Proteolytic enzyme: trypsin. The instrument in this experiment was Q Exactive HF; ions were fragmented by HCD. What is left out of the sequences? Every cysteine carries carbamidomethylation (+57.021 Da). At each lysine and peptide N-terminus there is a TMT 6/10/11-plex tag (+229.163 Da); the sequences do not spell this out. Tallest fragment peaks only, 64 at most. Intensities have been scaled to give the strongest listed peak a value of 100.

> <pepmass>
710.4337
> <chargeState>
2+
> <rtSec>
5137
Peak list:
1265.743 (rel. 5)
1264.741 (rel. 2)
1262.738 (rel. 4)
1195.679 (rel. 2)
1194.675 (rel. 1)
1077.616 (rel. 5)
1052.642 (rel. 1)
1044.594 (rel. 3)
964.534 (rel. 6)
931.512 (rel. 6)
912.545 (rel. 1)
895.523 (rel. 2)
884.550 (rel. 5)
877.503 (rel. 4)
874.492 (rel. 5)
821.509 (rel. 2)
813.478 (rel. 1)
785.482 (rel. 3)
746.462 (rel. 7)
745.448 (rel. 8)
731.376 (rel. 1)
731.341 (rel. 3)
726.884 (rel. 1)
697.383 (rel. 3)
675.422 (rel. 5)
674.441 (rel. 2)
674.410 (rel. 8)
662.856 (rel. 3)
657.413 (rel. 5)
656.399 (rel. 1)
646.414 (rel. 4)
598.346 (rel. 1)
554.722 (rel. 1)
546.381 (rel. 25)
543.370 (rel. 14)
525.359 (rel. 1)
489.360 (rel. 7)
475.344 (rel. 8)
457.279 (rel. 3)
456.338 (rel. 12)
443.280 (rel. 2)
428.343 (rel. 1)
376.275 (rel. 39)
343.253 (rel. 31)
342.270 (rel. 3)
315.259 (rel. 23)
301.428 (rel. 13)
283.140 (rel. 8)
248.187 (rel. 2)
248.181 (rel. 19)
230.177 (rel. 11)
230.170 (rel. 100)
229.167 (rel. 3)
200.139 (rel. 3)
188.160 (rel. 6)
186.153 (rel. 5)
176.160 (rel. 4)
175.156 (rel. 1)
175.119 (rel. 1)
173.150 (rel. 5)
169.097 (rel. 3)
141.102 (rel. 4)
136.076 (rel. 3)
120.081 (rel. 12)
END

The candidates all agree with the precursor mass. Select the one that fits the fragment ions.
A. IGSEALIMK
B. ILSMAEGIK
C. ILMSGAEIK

Answer: B (ILSMAEGIK).

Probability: 0.99
Peak annotations:
* 230.170 = cleaved tag
* 376.275 = y1+
* 343.253 = b1+
* 546.381 = y3+
* 315.259 = a1+
* 543.370 = b3+
* 456.338 = b2+
* 745.448 = b5+
* 674.410 = b4+
* 746.462 = y5+
* 489.360 = y2+
* 931.512 = b7+
* 964.534 = y7+
* 675.422 = y4+
* 874.492 = b6+
* 1077.616 = y8+
* 657.413 = y4-H2O+
* 877.503 = y6+
* 646.414 = a4+
* 1044.594 = b8+
* 525.359 = b3-H2O+
* 428.343 = a2+
* 656.399 = b4-H2O+